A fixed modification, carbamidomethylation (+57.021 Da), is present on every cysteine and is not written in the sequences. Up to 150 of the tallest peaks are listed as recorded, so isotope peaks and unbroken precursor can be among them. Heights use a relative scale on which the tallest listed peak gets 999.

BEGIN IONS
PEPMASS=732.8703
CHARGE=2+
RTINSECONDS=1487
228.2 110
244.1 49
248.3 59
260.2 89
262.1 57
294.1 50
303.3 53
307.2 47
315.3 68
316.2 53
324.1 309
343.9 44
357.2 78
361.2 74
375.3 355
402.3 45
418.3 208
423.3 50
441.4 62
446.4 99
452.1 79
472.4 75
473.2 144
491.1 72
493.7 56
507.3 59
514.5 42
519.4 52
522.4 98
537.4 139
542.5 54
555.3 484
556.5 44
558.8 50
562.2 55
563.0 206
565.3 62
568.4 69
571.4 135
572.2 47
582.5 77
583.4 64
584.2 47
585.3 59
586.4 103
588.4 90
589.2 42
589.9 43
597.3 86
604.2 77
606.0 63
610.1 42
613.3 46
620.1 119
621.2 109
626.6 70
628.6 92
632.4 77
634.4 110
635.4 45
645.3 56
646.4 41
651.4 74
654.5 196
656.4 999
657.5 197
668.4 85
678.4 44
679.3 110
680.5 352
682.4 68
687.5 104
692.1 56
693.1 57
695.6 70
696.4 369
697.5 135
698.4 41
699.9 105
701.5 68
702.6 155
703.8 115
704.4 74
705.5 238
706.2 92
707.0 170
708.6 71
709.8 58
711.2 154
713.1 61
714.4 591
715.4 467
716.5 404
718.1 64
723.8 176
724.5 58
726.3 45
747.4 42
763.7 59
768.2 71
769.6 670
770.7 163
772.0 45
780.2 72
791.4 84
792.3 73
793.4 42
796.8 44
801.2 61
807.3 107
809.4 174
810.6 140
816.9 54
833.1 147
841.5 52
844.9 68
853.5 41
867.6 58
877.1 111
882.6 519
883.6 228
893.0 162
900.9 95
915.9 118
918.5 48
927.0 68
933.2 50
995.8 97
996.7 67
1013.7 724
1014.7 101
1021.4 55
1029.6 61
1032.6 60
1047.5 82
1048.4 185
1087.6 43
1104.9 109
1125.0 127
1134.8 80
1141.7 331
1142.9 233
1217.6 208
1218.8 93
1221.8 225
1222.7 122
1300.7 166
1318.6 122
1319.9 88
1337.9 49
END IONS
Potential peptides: {"YCQMLITHGLTK": "99%"}
Elemental formula: C64H105N17O18S2; Calculated mass: 1463.7265 Da; Precursor mass error: -0.3 ppm; Intensity explained: 39%; Backbone bonds with an ion: 9 of 11; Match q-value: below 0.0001; Taxon: Eubacterium limosum; Neutral mass: 1463.726 Da
Explained peaks: 656.4 y6, 1013.7 y9, 769.6 y7, 882.6 y8, 555.3 y5, 696.4 b5, 1141.7 y10, 324.1 b2, 883.6 y8 iso1, 1217.6 b10, 418.3 y4, 657.5 y6 iso1, 723.8 precursor-H2O++, 809.4 b6, 1300.7 b11-H2O, 770.7 y7 iso1, 537.4 y5-H2O, 697.5 b5 iso1, 571.4 y10++, 1318.6 b11, 679.3 b5-NH3, 1014.7 y9 iso1, 668.4 a5, 791.4 b6-H2O, 1047.5 b8, 452.1 b3, 565.3 b4-H2O, 1029.6 b8-H2O, 248.3 y2, 678.4 b5-H2O, 556.5 y5 iso1, 1087.6 b9-NH3

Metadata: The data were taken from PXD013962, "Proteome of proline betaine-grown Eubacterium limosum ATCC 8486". The sample was sourced from Eubacterium limosum. Sample details: strain: ATCC 8486; material: cells; medium: defined medium with 50 mM proline betaine; treatment: growth substrate proline betaine. Proteins were digested with trypsin. Instrument = Orbitrap Fusion. Fragment masses are of low resolution, good to about 0.5 m/z.